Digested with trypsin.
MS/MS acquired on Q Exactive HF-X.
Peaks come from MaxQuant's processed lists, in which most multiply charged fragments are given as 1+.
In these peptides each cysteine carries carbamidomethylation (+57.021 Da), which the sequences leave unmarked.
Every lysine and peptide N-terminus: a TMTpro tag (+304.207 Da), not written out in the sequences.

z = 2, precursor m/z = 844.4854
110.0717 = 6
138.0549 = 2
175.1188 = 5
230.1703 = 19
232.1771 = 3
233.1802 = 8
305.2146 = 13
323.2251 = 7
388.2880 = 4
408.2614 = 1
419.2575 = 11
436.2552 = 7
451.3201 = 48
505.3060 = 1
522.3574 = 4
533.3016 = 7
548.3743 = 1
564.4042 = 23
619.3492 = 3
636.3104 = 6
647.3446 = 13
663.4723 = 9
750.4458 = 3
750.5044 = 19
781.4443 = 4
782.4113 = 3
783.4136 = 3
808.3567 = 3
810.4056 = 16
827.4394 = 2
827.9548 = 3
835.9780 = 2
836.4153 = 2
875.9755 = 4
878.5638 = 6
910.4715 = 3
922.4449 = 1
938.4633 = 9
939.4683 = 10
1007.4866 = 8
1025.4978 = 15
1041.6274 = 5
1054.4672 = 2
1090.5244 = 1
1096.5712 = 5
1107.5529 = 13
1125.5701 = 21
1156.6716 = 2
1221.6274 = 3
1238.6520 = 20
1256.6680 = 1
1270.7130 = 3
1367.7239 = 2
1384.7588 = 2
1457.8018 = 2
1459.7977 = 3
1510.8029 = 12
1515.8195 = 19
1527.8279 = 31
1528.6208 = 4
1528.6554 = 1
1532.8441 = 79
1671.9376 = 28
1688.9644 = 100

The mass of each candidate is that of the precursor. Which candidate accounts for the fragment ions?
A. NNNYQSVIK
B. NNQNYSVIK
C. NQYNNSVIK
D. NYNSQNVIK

The answer is A. The b and y ions that match come to 12 for A, 8 for B, 7 for C and 5 for D.

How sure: 99%
Interpreted peaks: 305.2146: whole tag, 419.2575: b1+, 451.3201: y1+, 505.3060: a2+, 533.3016: b2+, 564.4042: y2+, 619.3492: a3+, 647.3446: b3+, 663.4723: y3+, 750.5044: y4+, 782.4113: a4+, 810.4056: b4+, 835.9780: prec-NH3++, 878.5638: y5+, 910.4715: a5+, 938.4633: b5+, 1007.4866: b6-H2O+, 1025.4978: b6+, 1041.6274: y6+